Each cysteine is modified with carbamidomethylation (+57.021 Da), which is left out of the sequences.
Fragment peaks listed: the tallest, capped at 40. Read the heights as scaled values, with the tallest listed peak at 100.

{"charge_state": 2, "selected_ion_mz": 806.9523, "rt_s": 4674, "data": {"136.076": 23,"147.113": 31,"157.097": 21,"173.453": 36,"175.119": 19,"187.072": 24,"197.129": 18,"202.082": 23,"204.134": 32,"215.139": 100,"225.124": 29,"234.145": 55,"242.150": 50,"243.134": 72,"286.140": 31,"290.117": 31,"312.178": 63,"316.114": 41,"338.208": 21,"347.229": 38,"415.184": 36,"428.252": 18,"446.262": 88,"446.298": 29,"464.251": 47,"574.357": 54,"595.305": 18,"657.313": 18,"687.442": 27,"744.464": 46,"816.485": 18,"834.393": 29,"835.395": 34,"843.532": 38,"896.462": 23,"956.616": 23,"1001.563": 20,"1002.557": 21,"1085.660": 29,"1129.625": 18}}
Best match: EILQQNAELQVISK
Assignment confidence: 0.99
Formula: C70H121N19O24 | Theoretical neutral mass: 1611.8832 Da | Mass error: +4.3 ppm | Bonds covered: 10 of 13 | Taxon: Fusobacterium nucleatum | Precursor neutral mass: 1611.890 Da | Order not fixed by the main ion series: E1-I2, L3-Q4, N6-A7
What each peak is: 215.139 = a2; 243.134 = b2; 234.145 = y2; 574.357 = y5; 347.229 = y3; 147.113 = y1; 446.298 = y4; 225.124 = b2-18; 687.442 = y6; 1002.557 = y9 iso1; 338.208 = b3-18; 1001.563 = y9; 1129.625 = y10; 428.252 = internal QVIS; 816.485 = y7; 595.305 = b5-17

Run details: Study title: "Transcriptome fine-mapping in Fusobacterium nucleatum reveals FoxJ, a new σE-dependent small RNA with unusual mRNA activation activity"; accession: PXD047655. Biological source: Fusobacterium nucleatum subsp. nucleatum ATCC 23726. Sample details: strain: ATCC 23726; material: cells; genome: NZ_CP028109.1. The proteins had been digested by trypsin. MS instrument: Orbitrap Fusion | fragmentation: HCD.